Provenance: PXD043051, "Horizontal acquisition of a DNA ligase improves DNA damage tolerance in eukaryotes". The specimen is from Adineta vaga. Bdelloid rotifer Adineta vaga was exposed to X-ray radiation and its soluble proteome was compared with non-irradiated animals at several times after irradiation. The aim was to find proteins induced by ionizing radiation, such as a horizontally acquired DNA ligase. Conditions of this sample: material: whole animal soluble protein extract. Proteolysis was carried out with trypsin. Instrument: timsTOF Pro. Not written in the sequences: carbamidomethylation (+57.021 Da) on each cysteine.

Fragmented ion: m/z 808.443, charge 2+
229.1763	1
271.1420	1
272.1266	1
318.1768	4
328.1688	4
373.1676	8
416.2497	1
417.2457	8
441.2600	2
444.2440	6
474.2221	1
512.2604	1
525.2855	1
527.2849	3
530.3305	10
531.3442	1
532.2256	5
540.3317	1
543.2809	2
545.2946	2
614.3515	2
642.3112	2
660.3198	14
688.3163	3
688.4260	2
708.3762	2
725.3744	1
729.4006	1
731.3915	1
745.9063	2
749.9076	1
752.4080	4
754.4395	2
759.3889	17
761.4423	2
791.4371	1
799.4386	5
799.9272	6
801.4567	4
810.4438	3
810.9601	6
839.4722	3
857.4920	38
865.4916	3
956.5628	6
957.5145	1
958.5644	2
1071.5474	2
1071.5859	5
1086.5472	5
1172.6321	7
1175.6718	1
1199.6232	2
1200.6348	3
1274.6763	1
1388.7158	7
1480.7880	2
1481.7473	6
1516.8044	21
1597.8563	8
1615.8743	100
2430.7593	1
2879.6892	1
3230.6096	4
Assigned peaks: 318.1768 [y3], 417.2457 [y4], 530.3305 [y5], 857.4920 [y8], 956.5628 [y9], 1071.5859 [y10], 1172.6321 [y11], 1388.7158 [y13], 1516.8044 [y14], 444.2440 [b4], 545.2946 [b5], 660.3198 [b6], 759.3889 [b7], 1086.5472 [b10], 1199.6232 [b11], 749.9076 [y14-H2O++], 527.2849 [b5-H2O], 642.3112 [b6-H2O], 416.2497 [a4], 731.3915 [a7], 799.4386 [parent-H2O++], 799.9272 [parent-NH3++], 1615.8743 [parent], 271.1420 [int(VGN)], 328.1688 [int(VPM)]
Sequence: VKDTTDVPMVLVGNK [99%]
Molecular formula: C70H122N18O23S
Cleavages seen: 9 of 14
Residues whose order the peaks leave open: D3-T4, P8-V10, G13-K15